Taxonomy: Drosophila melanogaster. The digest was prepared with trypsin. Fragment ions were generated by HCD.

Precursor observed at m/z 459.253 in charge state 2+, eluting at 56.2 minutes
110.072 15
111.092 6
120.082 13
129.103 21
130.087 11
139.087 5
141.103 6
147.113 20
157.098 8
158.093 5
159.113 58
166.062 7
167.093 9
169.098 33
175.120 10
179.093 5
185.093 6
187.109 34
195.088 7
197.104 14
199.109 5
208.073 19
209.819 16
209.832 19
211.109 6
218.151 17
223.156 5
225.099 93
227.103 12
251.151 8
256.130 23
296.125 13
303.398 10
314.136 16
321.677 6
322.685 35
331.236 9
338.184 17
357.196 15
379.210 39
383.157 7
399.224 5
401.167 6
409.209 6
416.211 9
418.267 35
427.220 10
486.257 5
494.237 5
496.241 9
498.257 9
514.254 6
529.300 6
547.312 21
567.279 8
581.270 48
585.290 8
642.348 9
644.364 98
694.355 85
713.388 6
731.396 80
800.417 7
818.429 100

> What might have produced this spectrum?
{"VSSPESLAK": "99%"}

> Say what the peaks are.
y1 +K (147.113); y2 +A (218.151); y3 +L (331.236); y4 +S (418.267); y5 +E (547.312); y6 +P (644.364); y6^2+ (322.685); y7 +S (731.396); y8 +S (818.429); b2 +VS (187.109); y1-18 (129.103); y1-17 (130.087); y5-18 (529.300); y7-18 (713.388); y7-18^2+ (357.196); y8-18 (800.417); b2-18 (169.098); b3-18 (256.130); a2 (159.113); int SP-28 (157.098); int SP (185.093); int PE-28 (199.109); int PE (227.103); int SPE-18 (296.125); int SPE (314.136); int SSPE (401.167); int PESL (427.220); int PESLA (498.257)
Likely interfering peptide: SHLSDFGR (2+, m/z 459.73): y1 (175.120); b2 (225.099); b3 (338.184); y3 (379.210); y4 (494.237); y5 (581.270); y6 (694.355)